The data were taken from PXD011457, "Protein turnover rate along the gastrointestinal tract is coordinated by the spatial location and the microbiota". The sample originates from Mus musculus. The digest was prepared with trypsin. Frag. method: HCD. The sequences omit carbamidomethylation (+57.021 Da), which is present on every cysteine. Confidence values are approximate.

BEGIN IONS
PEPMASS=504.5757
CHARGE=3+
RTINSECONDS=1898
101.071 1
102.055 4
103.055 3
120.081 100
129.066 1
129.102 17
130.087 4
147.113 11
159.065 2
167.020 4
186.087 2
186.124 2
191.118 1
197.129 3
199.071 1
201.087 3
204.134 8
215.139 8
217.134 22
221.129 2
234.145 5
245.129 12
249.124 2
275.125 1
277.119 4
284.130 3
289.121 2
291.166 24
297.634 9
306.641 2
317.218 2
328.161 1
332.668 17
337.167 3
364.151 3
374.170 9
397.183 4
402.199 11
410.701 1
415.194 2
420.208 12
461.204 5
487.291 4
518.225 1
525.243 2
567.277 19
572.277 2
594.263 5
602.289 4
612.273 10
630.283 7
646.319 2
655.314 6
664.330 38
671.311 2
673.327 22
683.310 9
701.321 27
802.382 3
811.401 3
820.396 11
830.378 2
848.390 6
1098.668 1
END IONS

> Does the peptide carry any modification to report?
No, none to report.

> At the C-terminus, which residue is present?
K (lysine).

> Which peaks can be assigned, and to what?
mz,ion
147.113,y1 +K
204.134,y2 +G
291.166,y3 +S
420.208,y4 +E
567.277,y5 +F
664.330,y6 +P
332.668,y6++
811.401,y7 +F
415.194,b3 +EER
630.283,b5 +QS
701.321,b6 +A
848.390,b7 +F
683.310,b12++
129.102,y1-H2O
130.087,y1-NH3
186.124,y2-H2O
402.199,y4-H2O
646.319,y6-H2O
397.183,b3-H2O
525.243,b4-H2O
612.273,b5-H2O
306.641,b5-H2O++
830.378,b7-H2O
102.055,a1
602.289,a5
673.327,a6
820.396,a7
217.134,internal FP-CO
245.129,internal FP
249.124,internal FE-CO
277.119,internal FE
364.151,internal FES
374.170,internal PFE
461.204,internal PFES
518.225,internal PFESG
101.071,immonium Q
120.081,immonium F

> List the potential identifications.
EERQSAFPFESGK
How sure: 99%
Close rivals: none in contention

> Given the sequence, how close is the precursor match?
The expected m/z is 504.5757, making the error 0.0 ppm.

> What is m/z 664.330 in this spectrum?
The identity of the m/z 664.330 peak is y6: the last 6 residues (PFESGK), charge 1+.

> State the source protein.
Galectin-3 (Lgals3, P16110), residues 198 to 210.

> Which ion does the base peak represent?
Peak at m/z 120.081, assigned immonium F: the immonium ion of phenylalanine.